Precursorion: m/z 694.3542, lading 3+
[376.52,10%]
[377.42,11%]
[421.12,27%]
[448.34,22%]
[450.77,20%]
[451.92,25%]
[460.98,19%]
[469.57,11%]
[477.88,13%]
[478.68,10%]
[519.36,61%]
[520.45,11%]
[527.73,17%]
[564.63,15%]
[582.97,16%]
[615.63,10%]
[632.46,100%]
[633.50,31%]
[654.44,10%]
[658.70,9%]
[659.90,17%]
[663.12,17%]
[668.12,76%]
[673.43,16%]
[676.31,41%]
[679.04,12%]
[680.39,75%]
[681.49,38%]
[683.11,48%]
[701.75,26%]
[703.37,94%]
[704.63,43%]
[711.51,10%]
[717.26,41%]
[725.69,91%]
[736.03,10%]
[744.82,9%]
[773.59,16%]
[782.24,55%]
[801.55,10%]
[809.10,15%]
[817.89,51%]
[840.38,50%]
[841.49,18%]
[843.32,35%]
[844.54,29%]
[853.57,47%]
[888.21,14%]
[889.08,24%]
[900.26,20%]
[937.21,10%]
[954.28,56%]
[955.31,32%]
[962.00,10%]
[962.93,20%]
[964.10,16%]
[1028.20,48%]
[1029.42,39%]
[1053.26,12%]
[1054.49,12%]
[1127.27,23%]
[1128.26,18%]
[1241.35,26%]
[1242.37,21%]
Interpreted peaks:
ion	m/z
y8++	421.12
y4+	448.34
y9++	477.88
y5+	519.36
y5+ 13C	520.45
y10++	527.73
b8++	564.63
y6+	632.46
y6+ 13C	633.50
b4+	680.39
b4+ 13C	681.49
y13++	701.75
y7+	703.37
b11++	725.69
b12++	782.24
b13++	817.89
y8+	840.38
y8+ 13C	841.49
b5+	843.32
b6+	900.26
b16++ or y9+	954.28
b9+	1241.35
b9+ 13C	1242.37
Suggested sequence: [+229.1629]-SSFEYGQVNHALAAAMR - 99%
Molecular formula: C88[13C]4H142N25[15N]O27S; Mass error: +2.1 ppm; Share of listed intensity explained: 52%; Bonds covered: 10 of 16; Protein: Gamma-tubulin complex component 2 (TUBGCP2, Q9BSJ2); Residues: 281-297; Taxon: Homo sapiens; Residues the ladder does not order: S1-E4, A14-R17

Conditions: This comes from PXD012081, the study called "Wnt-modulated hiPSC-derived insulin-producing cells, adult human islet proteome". Sample species: Homo sapiens. Conditions of this sample: run type: fraction series; material: hiPSC-derived pancreatic endocrine cells and adult pancreatic islets (mixed in TMT pool); extract: basic pH reversed-phase peptide fraction. Protease used: trypsin. For these measurements the instrument was Orbitrap Fusion and fragmentation was done by CID. Fragment m/z values are accurate only to about 0.5.